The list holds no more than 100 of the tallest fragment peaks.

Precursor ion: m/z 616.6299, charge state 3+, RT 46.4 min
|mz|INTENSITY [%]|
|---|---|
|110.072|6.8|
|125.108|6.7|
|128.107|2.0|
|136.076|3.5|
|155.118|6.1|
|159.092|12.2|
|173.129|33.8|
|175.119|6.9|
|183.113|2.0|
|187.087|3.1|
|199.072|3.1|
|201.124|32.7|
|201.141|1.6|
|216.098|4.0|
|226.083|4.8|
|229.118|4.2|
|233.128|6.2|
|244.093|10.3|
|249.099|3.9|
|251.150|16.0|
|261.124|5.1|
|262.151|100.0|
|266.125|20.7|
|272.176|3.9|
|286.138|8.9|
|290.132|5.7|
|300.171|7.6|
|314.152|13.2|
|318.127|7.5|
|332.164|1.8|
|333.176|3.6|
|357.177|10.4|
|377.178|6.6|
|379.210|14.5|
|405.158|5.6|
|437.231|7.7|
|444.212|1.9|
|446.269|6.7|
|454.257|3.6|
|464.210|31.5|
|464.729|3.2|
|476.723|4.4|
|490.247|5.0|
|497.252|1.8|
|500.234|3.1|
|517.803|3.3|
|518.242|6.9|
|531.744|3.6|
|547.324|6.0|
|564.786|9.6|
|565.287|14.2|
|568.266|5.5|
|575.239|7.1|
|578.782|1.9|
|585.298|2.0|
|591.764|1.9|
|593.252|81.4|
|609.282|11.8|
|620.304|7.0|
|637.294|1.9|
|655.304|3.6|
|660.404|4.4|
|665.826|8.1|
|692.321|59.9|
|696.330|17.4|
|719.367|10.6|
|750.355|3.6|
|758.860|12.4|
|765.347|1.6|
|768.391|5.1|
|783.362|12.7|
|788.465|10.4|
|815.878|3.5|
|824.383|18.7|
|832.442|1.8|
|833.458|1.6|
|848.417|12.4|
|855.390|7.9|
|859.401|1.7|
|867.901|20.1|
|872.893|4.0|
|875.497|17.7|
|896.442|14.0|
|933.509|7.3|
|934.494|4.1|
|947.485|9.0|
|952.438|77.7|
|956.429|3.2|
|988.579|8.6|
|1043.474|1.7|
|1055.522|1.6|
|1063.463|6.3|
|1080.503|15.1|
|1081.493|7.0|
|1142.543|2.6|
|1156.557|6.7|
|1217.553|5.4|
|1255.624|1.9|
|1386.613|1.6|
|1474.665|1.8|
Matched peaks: 175.119 = y1 | 262.151 = y2 | 377.178 = y3 | 464.210 = y4 | 593.252 = y5 | 692.321 = y6 | 855.390 = y7 | 952.438 = y8 | 476.723 = y8++ | 1080.503 = y9 | 1217.553 = y10 | 609.282 = y10++ | 665.826 = y11++ | 758.860 = y12++ | 824.383 = y13++ | 867.901 = y14++ | 201.124 = b2 | 332.164 = b3 | 518.242 = b4 | 768.391 = b6 | 896.442 = b7 | 497.252 = b8++ | 1156.557 = b9 | 578.782 = b9++ | 1255.624 = b10 | 575.239 = y5-H2O | 1063.463 = y9-NH3 | 531.744 = y9-H2O++ | 750.355 = y12-NH3++ | 815.878 = y13-NH3++ | 183.113 = b2-H2O | 314.152 = b3-H2O | 500.234 = b4-H2O | 173.129 = a2 | 490.247 = a4 | 229.118 = int VE | 233.128 = int PY-CO | 251.150 = int LH | 261.124 = int PY | 266.125 = int HQ | 272.176 = int WL-CO | 290.132 = int MW-CO | 300.171 = int WL | 318.127 = int MW | 379.210 = int LHQ | 405.158 = int SMW | 437.231 = int WLH | 565.287 = int WLHQ | 110.072 = imm H | 136.076 = imm Y | 159.092 = imm W
Interpretation: LSMWLHQPYVESDSR
ID confidence: 99%
Molecular formula: C82H122N22O25S
Error: +0.4 ppm
Bonds covered: 14 of 14
Precursor neutral mass: 1846.868 Da
Stretches of unproven order: none

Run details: Origin (species): Homo sapiens. These are HCD spectra.